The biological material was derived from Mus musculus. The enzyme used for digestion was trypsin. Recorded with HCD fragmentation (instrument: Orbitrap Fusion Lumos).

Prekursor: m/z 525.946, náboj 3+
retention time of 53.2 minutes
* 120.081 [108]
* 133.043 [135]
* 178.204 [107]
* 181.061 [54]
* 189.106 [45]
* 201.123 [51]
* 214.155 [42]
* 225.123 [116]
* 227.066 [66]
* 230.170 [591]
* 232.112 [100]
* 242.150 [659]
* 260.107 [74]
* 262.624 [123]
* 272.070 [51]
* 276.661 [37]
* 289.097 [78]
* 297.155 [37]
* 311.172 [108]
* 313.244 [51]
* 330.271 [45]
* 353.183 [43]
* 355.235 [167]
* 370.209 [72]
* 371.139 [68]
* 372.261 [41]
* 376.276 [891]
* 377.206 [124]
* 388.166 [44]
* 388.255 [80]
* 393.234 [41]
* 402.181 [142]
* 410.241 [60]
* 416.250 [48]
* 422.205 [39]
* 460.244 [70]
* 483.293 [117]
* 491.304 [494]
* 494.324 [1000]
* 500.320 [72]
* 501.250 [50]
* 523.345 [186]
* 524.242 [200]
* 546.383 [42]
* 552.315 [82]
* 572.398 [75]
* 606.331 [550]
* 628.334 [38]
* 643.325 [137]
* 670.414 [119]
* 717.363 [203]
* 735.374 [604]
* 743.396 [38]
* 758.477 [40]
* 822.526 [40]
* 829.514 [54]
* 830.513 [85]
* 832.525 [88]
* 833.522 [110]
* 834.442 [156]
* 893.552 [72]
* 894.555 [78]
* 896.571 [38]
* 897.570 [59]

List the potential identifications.
LQIQC[+57.0215]VVEDDK[+229.1629] (99%)

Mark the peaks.
- 133.043: C(cam) immonium
- 214.155: a2
- 225.123: b2-NH3
- 230.170: tag ion
- 232.112: int C[+57.0215]V-CO
- 242.150: b2
- 260.107: int C[+57.0215]V
- 289.097: int QC[+57.0215]
- 355.235: b3
- 370.209: int QIQ
- 376.276: y1
- 388.166: int QC[+57.0215]V
- 402.181: int IQC[+57.0215]
- 483.293: b4
- 491.304: y2
- 501.250: int IQC[+57.0215]V
- 606.331: y3
- 643.325: b5
- 717.363: y4-H2O
- 735.374: y4
- 834.442: y5

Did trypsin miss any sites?
It has none.

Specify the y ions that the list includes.
y1, y2, y3, y4 and y5.

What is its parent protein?
Elongation factor 1-delta (Eef1d, P57776), residues 243 to 253; it is shared, with other genes numbering 2.

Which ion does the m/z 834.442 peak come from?
Ion: y5. m/z: 834.442. Corresponds to the last 5 residues (VEDDK), charge 1+.